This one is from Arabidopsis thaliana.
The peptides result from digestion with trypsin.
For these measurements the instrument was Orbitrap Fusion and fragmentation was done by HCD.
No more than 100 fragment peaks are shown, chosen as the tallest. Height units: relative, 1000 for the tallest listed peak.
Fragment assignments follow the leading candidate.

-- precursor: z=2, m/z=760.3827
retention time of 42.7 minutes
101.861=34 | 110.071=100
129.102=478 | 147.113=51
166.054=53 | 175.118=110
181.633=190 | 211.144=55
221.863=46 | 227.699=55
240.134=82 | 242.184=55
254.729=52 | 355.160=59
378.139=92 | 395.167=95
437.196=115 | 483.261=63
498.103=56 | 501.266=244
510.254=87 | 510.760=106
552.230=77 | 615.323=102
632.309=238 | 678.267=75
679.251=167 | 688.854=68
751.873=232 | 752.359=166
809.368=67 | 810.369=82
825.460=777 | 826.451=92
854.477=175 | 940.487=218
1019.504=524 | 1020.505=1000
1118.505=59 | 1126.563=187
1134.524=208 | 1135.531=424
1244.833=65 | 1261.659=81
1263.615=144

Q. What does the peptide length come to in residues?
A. A total of 13 residues.

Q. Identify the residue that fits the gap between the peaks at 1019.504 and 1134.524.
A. The match is aspartate (D): gap 115.020, residue mass 115.027.

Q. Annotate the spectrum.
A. 175.118 is y1; 437.196 is y3; 552.230 is y4; 809.368 is y6; 1019.504 is y8; 510.254 is y8++; 1134.524 is y9; 501.266 is b5; 240.134 is b3-H2O; 483.261 is b5-H2O; 751.873 is p-NH3++; 510.760 is y8++ isotope

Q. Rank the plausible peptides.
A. GSIKDPIKEDMMR
Confidence: very strong, 99%

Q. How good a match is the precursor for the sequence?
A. Compared with the calculated m/z (760.3840), the error amounts to -1.7 ppm.

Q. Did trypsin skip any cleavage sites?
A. Total missed: 2 (after K4 and K8).

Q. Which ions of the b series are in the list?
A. b5.

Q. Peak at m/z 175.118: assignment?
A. m/z 175.118 is assigned as y1, that is, the last residue (R), charge 1+.